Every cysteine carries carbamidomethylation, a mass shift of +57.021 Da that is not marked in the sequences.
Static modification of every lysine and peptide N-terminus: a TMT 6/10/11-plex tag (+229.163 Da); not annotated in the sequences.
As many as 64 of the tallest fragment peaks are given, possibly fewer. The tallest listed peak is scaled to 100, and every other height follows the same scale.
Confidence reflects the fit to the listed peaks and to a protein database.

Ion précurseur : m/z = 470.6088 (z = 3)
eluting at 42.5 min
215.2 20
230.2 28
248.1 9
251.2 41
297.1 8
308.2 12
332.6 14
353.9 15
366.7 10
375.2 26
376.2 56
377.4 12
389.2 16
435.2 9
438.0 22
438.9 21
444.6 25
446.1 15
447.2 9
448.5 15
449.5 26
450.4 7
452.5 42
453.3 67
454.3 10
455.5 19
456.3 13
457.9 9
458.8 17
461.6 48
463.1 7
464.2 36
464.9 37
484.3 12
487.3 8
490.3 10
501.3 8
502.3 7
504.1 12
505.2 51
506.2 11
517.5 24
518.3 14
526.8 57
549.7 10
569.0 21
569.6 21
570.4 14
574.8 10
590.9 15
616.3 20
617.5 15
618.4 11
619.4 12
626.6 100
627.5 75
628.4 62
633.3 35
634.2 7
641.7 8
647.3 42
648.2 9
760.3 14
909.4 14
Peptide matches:
#1 RDYIQEK - 0.98
Mods: only the fixed ones
Elemental formula: C57[13C]8H106N14[15N]2O18
Monoisotopic mass: 1408.8080 Da
Precursor mass error: -2.4 ppm
From protein: tRNA (adenine(58)-N(1))-methyltransferase non-catalytic subunit TRM6 (Trmt6, Q8CE96)
Residues: 340-346
Precursor neutral mass: 1408.805 Da
Order taken from the database: R1-D2
Fragment ions: 376.2 (y1); 505.2 (y2); 633.3 (y3); 909.4 (y5); 455.5 (y5 2+); 501.3 (b2); 251.2 (b2 2+); 332.6 (b3 2+); 389.2 (b4 2+); 453.3 (b5 2+); 487.3 (y2-H2O); 616.3 (y3-NH3); 484.3 (b2-NH3); 647.3 (b3-NH3); 464.9 (p-H2O 3+); 377.4 (y1 M+1); 506.2 (y2 M+1); 634.2 (y3 M+1); 648.2 (b3-NH3 M+1)

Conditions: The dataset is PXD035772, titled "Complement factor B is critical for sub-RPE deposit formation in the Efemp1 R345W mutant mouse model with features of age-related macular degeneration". The sample was obtained from Mus musculus. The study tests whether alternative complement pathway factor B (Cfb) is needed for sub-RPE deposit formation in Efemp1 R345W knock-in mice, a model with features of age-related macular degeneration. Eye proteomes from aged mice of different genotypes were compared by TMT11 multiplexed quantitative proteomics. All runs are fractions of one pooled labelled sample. The peptides result from digestion with trypsin. Peptides were fragmented with CID and the spectra were recorded on Orbitrap Fusion Lumos. Expect fragment mass errors of up to 0.5 m/z.